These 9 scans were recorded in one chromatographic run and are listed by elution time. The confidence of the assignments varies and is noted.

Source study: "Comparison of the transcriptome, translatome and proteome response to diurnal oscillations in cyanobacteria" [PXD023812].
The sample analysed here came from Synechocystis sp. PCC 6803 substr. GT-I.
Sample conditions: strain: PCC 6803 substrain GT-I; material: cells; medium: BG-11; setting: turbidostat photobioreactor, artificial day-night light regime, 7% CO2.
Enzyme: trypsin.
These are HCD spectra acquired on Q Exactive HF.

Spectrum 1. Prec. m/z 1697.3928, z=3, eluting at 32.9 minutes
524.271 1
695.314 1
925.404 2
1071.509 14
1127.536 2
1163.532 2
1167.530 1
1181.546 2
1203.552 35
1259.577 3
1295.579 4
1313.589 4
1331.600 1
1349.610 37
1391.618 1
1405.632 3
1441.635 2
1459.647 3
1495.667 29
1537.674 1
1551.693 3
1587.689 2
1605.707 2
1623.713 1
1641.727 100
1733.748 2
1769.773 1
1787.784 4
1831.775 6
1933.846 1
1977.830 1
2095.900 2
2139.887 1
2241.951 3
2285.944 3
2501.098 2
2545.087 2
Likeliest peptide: unknown

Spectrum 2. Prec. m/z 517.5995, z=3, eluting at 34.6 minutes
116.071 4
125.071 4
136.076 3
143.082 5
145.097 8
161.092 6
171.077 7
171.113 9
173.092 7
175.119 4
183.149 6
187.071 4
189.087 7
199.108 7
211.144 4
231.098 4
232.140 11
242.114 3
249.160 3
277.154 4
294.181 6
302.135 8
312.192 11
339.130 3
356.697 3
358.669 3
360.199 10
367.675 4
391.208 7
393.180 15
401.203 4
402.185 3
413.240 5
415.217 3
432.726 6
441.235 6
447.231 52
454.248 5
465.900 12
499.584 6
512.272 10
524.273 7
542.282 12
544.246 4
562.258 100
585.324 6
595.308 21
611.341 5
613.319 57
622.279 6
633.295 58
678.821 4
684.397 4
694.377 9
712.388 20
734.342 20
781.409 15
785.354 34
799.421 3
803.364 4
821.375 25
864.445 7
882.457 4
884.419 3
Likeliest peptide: DPLAKTSGSSC(+57.02)ATKK
ID confidence: toss-up
Matched peaks:
- 544.25: b11-NH3²⁺
- 613.32: y12²⁺
- 821.38: y8-NH3

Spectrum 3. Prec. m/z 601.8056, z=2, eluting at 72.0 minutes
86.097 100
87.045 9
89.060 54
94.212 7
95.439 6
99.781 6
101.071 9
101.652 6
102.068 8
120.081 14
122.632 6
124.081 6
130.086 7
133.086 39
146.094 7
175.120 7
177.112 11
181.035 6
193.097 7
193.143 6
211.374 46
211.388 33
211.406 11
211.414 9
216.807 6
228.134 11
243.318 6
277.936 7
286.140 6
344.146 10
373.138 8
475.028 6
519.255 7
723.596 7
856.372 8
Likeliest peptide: no peptide assigned

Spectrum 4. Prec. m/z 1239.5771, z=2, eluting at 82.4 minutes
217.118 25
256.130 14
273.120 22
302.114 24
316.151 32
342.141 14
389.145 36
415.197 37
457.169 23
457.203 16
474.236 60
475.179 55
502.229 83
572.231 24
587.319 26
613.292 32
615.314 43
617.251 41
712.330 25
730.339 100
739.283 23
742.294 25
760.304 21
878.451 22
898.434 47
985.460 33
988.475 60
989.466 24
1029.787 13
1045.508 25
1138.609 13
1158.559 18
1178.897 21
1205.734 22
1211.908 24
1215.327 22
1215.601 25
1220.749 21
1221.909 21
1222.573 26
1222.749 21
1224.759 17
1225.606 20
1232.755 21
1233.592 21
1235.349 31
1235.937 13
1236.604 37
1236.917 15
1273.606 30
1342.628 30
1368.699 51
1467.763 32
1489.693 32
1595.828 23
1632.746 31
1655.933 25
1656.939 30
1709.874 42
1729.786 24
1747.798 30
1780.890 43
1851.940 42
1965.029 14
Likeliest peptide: unassigned

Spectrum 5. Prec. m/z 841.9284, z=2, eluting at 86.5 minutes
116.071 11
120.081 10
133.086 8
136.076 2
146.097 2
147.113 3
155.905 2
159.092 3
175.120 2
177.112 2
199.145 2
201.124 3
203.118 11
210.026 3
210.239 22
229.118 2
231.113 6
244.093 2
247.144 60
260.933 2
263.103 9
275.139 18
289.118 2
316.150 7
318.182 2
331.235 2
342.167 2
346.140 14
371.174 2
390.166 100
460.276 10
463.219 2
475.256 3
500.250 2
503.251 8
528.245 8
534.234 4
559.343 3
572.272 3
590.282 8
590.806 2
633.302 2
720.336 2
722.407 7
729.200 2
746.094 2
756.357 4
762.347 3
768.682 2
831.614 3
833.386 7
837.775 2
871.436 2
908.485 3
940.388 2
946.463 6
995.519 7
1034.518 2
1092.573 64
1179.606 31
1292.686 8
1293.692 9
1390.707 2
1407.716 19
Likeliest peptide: no peptide assigned

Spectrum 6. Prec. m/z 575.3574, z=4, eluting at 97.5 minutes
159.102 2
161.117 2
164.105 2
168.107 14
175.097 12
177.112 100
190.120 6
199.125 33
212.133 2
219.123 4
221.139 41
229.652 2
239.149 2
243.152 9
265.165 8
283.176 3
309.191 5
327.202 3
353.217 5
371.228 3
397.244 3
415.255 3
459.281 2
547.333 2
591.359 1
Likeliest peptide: no confident match

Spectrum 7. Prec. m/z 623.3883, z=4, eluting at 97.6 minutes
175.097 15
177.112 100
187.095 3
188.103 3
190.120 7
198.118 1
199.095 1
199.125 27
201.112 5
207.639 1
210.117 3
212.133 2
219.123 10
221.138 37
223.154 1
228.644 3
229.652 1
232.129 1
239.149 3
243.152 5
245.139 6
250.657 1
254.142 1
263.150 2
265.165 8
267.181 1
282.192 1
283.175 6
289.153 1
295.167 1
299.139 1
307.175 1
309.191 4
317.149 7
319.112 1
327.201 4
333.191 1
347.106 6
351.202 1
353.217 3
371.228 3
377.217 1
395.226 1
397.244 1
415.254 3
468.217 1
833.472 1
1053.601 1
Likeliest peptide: not identified

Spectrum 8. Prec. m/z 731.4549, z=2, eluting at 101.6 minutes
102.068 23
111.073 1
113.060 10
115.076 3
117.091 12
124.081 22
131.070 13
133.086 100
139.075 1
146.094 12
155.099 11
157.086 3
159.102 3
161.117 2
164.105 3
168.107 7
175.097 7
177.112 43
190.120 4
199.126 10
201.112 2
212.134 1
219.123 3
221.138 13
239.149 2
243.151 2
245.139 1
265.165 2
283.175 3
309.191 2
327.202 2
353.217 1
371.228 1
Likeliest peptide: unknown

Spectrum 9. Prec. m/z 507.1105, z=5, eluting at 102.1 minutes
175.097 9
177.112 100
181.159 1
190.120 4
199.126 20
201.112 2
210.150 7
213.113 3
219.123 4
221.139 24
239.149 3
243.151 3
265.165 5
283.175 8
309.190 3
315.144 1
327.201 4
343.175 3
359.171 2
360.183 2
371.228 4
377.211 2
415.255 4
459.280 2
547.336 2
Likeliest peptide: no reliable match